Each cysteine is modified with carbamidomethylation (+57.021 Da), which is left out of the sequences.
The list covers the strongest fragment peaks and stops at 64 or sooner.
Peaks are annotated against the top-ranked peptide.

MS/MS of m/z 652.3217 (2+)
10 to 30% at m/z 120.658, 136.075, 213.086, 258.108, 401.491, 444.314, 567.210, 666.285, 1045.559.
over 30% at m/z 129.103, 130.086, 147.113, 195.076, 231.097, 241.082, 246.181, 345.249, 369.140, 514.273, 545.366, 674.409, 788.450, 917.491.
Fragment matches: {"y8": 917.49, "y7": 788.45, "y3": 345.25, "b2-H2O": 241.08, "y1": 147.11, "b3-H2O": 369.14, "y5": 545.37, "y2": 246.18, "y9-H2O++": 514.27, "y6": 674.41, "a2": 231.10, "y1-NH3": 130.09, "y1-H2O": 129.10, "y9": 1045.56, "internal EQ": 258.11, "y4": 444.31}
Ranking:
  EEQENETVVVK, secure
Modifications: none; Chemical formula: C54H90N14O23; Precursor error: -1.1 ppm; Matched intensity: 84%; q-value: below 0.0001; Source protein: Talin-1 (TLN1, Q9Y490); Location: 2481-2491; Organism: Homo sapiens; Stretches of unproven order: none

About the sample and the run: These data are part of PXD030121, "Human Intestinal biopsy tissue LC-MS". The sample analysed here came from Homo sapiens. Sample conditions: material: colon biopsy tissue; clinical group: severe ulcerative colitis; treatment: none (no infliximab history). The protein sample was treated with trypsin for digestion. Spectra from Orbitrap Exploris 480, fragmentation method HCD.